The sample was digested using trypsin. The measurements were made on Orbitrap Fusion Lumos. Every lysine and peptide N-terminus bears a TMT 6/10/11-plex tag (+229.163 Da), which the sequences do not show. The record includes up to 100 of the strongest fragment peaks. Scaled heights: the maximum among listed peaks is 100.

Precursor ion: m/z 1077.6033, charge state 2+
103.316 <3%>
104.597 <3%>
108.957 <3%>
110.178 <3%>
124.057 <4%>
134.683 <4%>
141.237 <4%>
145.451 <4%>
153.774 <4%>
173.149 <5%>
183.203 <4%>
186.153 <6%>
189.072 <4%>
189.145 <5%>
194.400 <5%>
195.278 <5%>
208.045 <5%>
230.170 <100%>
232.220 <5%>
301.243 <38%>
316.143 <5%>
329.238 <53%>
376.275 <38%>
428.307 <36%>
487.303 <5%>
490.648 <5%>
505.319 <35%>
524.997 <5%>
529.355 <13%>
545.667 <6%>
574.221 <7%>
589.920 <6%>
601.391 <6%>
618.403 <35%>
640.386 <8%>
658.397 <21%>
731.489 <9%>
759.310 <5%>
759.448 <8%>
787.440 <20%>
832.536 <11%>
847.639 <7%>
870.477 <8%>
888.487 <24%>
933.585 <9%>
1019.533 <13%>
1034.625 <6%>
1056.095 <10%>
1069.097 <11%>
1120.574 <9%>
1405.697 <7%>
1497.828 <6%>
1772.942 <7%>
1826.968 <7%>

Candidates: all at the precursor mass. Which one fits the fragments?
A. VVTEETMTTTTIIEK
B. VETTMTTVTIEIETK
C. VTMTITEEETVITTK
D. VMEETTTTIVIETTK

Answer: A
Count of matched b and y ions: 15 for A, 2 for B, 2 for C and 2 for D.

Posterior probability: 99%
Fragment ions:
y_1	376.275
y_2	505.319
y_3	618.403
y_4	731.489
y_5	832.536
y_6	933.585
y_7	1034.625
b_1	329.238
b_2	428.307
b_3	529.355
b_4	658.397
b_5	787.440
b_6	888.487
b_7	1019.533
b_8	1120.574
y_2-18	487.303
b_4-18	640.386
b_6-18	870.477
b_11-18	1405.697
a_1	301.243
a_5	759.448
p-17^2	1069.097
whole tag	230.170